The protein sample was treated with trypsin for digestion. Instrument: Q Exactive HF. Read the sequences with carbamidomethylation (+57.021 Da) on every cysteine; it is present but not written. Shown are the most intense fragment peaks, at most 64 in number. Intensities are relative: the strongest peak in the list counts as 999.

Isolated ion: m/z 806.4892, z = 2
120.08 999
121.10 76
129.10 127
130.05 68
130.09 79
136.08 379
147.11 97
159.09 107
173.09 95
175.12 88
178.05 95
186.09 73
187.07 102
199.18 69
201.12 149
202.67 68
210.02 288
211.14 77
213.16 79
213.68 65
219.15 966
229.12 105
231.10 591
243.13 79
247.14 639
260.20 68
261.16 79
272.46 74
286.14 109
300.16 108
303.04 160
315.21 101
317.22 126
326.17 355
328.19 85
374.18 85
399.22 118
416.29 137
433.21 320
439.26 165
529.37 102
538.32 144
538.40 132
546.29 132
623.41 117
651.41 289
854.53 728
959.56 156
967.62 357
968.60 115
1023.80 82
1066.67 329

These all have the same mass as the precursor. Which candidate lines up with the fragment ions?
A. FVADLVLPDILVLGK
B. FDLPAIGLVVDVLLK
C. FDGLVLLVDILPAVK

The answer is A, FVADLVLPDILVLGK.

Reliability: 0.99
Peak assignments:
  120.08 immonium F
  219.15 a2
  854.53 y8
  247.14 b2
  967.62 y9
  326.17 internal LPD
  1066.67 y10
  433.21 b4
  651.41 internal PDILVL
  439.26 internal LPDI
  201.12 internal DL-CO
  538.32 internal PDILV
  416.29 y4
  546.29 b5
  129.10 y1-H2O
  317.22 y3
  399.22 internal VADL
  286.14 internal VAD
  300.16 internal ADL
  229.12 internal DL
  187.07 internal AD
  529.37 y5
  147.11 y1
  213.16 internal LV
  130.09 y1-NH3
  211.14 internal LP